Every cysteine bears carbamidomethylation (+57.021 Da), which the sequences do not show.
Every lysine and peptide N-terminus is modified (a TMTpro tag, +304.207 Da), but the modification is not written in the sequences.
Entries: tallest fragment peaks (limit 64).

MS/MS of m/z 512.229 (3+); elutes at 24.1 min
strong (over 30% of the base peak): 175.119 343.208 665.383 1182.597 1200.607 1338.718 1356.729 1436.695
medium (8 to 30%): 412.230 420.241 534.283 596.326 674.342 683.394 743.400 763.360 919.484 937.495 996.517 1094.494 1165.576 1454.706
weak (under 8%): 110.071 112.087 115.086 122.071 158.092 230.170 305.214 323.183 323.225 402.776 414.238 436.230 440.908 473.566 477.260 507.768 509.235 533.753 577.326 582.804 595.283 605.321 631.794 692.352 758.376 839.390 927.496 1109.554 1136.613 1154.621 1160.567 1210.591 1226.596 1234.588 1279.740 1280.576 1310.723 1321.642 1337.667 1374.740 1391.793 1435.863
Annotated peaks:
175.12: y(1)
343.21: y(3)
763.36: y(6)
420.24: b(1)
477.26: b(2)
534.28: b(3)
605.32: b(4)
158.09: y(1)-NH3
412.23: y(4)-H3PO4
665.38: y(6)-H3PO4
509.24: y(10)-H3PO4^2+
674.34: b(5)-H3PO4
927.50: b(7)-H3PO4
1094.49: b(8)-H3PO4
631.79: b(10)-H3PO4^2+
577.33: a(4)
112.09: imm R-NH3
305.21: cleaved tag
Proposed peptide: DGGAS(+79.97)PRS(+79.97)PAR - confident, 99%
Elemental formula: C50[13C]7H98N18[15N]2O25P2
Calculated mass: 1533.6663 Da
Explained intensity: 27%
Bonds covered: 7 of 10
Species: Mus musculus
Neutral mass: 1533.665 Da

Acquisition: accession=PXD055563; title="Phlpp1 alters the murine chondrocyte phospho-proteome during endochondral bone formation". The sample originates from Mus musculus. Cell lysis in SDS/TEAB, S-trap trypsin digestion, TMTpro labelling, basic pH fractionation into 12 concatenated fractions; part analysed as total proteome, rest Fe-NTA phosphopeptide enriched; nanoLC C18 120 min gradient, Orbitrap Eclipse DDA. Sample conditions: material: chondrocytes; extract: phosphopeptide enriched (Fe-NTA); fraction: 11. Enzyme used for proteolysis: trypsin.